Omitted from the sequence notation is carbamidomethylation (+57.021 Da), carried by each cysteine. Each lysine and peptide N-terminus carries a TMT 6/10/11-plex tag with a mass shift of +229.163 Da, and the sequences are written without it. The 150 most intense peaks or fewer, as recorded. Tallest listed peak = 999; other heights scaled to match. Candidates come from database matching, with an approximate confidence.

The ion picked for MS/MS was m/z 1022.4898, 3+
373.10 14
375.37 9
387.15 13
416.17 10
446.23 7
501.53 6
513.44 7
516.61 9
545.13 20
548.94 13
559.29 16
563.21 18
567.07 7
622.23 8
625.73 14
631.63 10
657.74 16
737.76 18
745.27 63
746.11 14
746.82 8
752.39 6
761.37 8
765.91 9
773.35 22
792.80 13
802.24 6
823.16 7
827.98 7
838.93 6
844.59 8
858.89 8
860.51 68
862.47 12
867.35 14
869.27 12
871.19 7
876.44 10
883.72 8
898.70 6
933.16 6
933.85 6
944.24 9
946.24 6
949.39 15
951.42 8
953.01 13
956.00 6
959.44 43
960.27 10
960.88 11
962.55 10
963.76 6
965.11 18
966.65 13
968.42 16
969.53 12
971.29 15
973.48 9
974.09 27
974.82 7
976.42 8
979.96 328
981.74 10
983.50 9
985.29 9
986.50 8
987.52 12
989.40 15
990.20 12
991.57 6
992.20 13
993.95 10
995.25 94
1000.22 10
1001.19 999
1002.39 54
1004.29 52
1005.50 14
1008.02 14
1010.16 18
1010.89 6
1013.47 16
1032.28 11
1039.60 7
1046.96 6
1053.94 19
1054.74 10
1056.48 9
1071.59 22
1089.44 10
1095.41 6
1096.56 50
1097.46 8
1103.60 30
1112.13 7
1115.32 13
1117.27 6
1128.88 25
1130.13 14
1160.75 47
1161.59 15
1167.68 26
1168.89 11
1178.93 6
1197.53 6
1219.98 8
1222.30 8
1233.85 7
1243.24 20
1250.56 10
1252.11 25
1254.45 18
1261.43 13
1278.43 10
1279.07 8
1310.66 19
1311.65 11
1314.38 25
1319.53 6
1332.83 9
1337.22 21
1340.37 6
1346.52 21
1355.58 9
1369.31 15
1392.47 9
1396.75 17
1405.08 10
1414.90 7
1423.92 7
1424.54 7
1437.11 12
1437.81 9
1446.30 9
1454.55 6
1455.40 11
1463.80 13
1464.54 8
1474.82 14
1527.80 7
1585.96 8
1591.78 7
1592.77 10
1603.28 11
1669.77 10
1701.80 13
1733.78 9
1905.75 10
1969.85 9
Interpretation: VSM[+15.9949]PICVGATAMQCM[+15.9949]AHVDGELATVR, probability 98%
Mods: oxidation on M3 and oxidation on M15
Chemical formula: C123[13C]4H214N35[15N]O41S5
Calculated mass: 3064.4475 Da
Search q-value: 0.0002
Protein: 2-Hydroxyacid oxidase 1 (Hao1, Q9WU19)
Precursor neutral mass: 3064.448 Da
Ion assignments: y7 = 745.27; y7 isotope = 746.11; b5 = 773.35; y8 = 860.51; y9 = 959.44; y9 isotope = 960.27; y18-H2O++ = 979.96; b8-H2O = 1071.59; y10 = 1096.56; y10 isotope = 1097.46; b18++ = 1103.60; b9 = 1160.75; b9 isotope = 1161.59; y11 = 1167.68; y23++ = 1252.11; b23-H2O++ = 1337.22; b23++ = 1346.52

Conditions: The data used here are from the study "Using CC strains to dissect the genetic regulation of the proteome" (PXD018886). The sample was obtained from Mus musculus. Liver lysed in urea/EPPS, reduced, alkylated, Lys-C/trypsin digested, TMT11plex labelled with pooled reference channel, basic pH reversed-phase fractionation (12 of 24 fractions), nanoLC on Accucore C18, Orbitrap Fusion Lumos SPS-MS3. Recorded for this sample: material: liver; strain: Collaborative Cross inbred strains (mixed); mixed: 10 Collaborative Cross mice of both sexes plus pooled reference channel. The proteins underwent trypsin digestion. Instrument = Orbitrap Fusion Lumos; fragmentation = CID. Expect fragment mass errors of up to 0.5 m/z.